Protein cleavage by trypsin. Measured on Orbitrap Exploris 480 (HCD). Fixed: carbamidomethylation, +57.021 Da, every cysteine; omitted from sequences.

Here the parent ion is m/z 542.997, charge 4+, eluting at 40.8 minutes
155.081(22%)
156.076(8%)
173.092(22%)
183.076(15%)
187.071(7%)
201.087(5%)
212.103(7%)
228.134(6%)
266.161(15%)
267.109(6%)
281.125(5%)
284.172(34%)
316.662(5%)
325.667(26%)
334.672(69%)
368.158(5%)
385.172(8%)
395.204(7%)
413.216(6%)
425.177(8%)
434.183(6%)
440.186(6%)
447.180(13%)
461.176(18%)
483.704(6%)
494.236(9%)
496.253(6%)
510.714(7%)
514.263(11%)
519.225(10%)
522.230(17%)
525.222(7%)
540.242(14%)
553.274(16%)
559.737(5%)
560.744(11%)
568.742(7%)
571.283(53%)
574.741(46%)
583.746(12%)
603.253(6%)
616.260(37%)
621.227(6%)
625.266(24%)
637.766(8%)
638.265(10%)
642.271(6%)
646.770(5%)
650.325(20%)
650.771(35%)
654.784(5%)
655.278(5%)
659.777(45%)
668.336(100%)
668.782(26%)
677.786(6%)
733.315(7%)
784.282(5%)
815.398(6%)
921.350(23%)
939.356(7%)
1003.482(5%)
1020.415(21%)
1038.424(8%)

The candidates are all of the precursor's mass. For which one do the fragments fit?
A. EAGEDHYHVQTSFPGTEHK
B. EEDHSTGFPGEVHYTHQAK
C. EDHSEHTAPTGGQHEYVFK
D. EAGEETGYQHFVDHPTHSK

Answer: A
How many b and y ions match? 13 for A, 0 for B, 0 for C and 2 for D.

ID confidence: almost certain
Labelled peaks: 155.081 int. PG | 173.092 a2 | 183.076 b2-H2O | 187.071 int. GE | 201.087 b2 | 228.134 int. VQ | 266.161 y2-H2O | 267.109 int. EH | 284.172 y2 | 325.667 y6-H2O++ | 334.672 y6++ | 368.158 int. TEH | 385.172 int. PGTE | 395.204 y3-H2O | 413.216 y3 | 425.177 int. GTEH | 461.176 b8-H2O++ | 496.253 y4-H2O | 510.714 b9-H2O++ | 514.263 y4 | 522.230 int. PGTEH | 553.274 y5-H2O | 571.283 y5 | 574.741 b10-H2O++ | 583.746 b10++ | 621.227 b6-H2O | 625.266 b11-H2O++ | 650.325 y6-H2O | 668.336 y6 | 668.782 b12-H2O++ | 677.786 b12++ | 815.398 y7 | 921.350 b8-H2O | 939.356 b8 | 1003.482 y9 | 1020.415 b9-H2O | 1038.424 b9